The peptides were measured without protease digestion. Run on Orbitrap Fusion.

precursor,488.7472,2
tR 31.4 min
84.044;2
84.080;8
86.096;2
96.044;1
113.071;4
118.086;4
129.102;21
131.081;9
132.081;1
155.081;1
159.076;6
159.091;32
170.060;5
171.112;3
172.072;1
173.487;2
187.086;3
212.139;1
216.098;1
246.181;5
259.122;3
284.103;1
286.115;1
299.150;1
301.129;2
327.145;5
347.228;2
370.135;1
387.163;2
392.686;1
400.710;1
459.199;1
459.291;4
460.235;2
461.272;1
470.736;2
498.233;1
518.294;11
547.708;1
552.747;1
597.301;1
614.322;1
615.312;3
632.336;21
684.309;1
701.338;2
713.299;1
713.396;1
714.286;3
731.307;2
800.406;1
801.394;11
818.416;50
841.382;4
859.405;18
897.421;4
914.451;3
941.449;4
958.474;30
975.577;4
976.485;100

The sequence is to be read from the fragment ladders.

Given a precursor m/z of 488.7472 and a charge of 2+, the neutral mass equals 975.480 Da.

y ions in order from the C-terminus, measured from water plus a proton (19.018):
y1 118.086: +99.068 = V
y2 246.181: +128.095 = K
y3 347.228: +101.047 = T
y4 461.272: +114.044 = N
y5 518.294: +57.022 = G
y6 632.336: +114.042 = N
y7 818.416: +186.080 = W
What remains between the final y ion and the whole peptide (MH+)? 158.07 = possibly A + S, or G + T (order not shown)

b ladder, read from the N-terminal end, beginning with a proton (1.007):
b2 159.076: +158.069 = possibly A + S, or G + T (order not shown)
b4 459.199: +300.123 = possibly H + Y, or N + W (order not shown)
b? 731.307: +272.108 = a gap, not read here
b? 859.405: +128.098 = K
Taking water and the last b ion from MH+ leaves 99.07 = V

From these steps alone: <158.069>WNGNTKV.

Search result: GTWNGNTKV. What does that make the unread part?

- GT: calculated 158.069, observed 158.069
Whole peptide: calculated 975.477 Da, measured 975.480.

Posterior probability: 0.99
Assigned peaks:
118.086,y1
246.181,y2
347.228,y3
461.272,y4
518.294,y5
632.336,y6
818.416,y7
460.235,y8²⁺
159.076,b2
459.199,b4
731.307,b7
859.405,b8
614.322,y6-H2O
615.312,y6-NH3
800.406,y7-H2O
801.394,y7-NH3
400.710,y7-H2O²⁺
327.145,b3-H2O
713.299,b7-H2O
714.286,b7-NH3
131.081,a2
976.485,p
172.072,internal-NG
216.098,internal-NT
286.115,internal-NGN
301.129,internal-WN
387.163,internal-NGNT
84.080,imm K-NH3
159.091,imm W